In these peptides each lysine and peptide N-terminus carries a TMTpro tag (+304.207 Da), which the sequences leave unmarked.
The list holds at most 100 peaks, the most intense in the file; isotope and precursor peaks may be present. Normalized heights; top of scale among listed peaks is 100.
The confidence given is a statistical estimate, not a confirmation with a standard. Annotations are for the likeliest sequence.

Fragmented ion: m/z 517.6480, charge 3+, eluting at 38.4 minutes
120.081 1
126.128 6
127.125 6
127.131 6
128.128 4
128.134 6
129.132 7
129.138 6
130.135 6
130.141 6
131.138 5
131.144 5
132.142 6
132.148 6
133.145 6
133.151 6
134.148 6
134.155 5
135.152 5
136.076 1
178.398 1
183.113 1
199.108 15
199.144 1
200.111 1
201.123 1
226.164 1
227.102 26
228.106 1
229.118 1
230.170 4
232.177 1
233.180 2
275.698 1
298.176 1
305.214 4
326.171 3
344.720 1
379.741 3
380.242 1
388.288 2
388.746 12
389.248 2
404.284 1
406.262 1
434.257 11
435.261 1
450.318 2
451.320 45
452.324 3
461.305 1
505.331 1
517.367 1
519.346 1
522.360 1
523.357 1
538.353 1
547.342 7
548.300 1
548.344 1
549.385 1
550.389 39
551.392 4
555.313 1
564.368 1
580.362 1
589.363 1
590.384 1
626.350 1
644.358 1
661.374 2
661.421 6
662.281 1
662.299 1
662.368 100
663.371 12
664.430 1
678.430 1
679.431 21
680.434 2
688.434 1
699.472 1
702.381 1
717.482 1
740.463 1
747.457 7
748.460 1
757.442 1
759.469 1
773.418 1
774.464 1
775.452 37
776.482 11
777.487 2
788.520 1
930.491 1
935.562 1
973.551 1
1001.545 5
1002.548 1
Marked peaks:
| m/z | ion |
|---|---|
| 451.32 | y1 |
| 226.16 | y1 2+ |
| 550.39 | y2 |
| 275.70 | y2 2+ |
| 679.43 | y3 |
| 776.48 | y4 |
| 388.75 | y4 2+ |
| 434.26 | b1 |
| 547.34 | b2 |
| 662.37 | b3 |
| 775.45 | b4 |
| 1001.55 | b6 |
| 661.42 | y3-H2O |
| 379.74 | y4-H2O 2+ |
| 644.36 | b3-H2O |
| 757.44 | b4-H2O |
| 406.26 | a1 |
| 519.35 | a2 |
| 747.46 | a4 |
| 973.55 | a6 |
| 199.11 | int(PE-CO) |
| 201.12 | int(LD-CO) |
| 227.10 | int(PE) |
| 229.12 | int(LD) |
| 326.17 | int(DLP) |
| 305.21 | whole tag |
| 126.13 | reporter ion |
| 127.13 | reporter ion |
| 127.13 | reporter ion |
| 128.13 | reporter ion |
| 128.13 | reporter ion |
| 129.13 | reporter ion |
| 129.14 | reporter ion |
| 130.14 | reporter ion |
| 130.14 | reporter ion |
| 131.14 | reporter ion |
| 131.14 | reporter ion |
| 132.14 | reporter ion |
| 132.15 | reporter ion |
| 133.15 | reporter ion |
| 133.15 | reporter ion |
| 134.15 | reporter ion |
| 134.16 | reporter ion |
| 135.15 | reporter ion |
| 200.11 | int(PE-CO) M+1 |
| 228.11 | int(PE) M+1 |
| 380.24 | y4-H2O 2+ M+1 |
| 389.25 | y4 2+ M+1 |
| 435.26 | b1 M+1 |
| 452.32 | y1 M+1 |
| 548.34 | b2 M+1 |
| 551.39 | y2 M+1 |
| 663.37 | b3 M+1 |
| 680.43 | y3 M+1 |
| 748.46 | a4 M+1 |
| 777.49 | y4 M+1 |
| 1002.55 | b6 M+1 |
Possible peptides: {"ELDLPEVK": "99%"}
Elemental formula: C58[13C]14H121N11[15N]4O21
Monoisotopic mass: 1549.9213 Da
Mass error: +0.6 ppm
Matched intensity: 92%
Protein match: DNA-directed RNA polymerase I subunit RPA43 (RPA43, P46669)
Precursor neutral mass: 1549.922 Da
Order taken from the database: none

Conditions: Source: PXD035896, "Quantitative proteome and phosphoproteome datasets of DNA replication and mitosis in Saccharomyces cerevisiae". The analysed material came from Saccharomyces cerevisiae. Experimental condition: strain: W303; material: cells; genotype: wild type; medium: YEPD (yeast extract, peptone, glucose); method: TMT isobaric labelling. The digest was prepared with trypsin. The fragmentation method was HCD.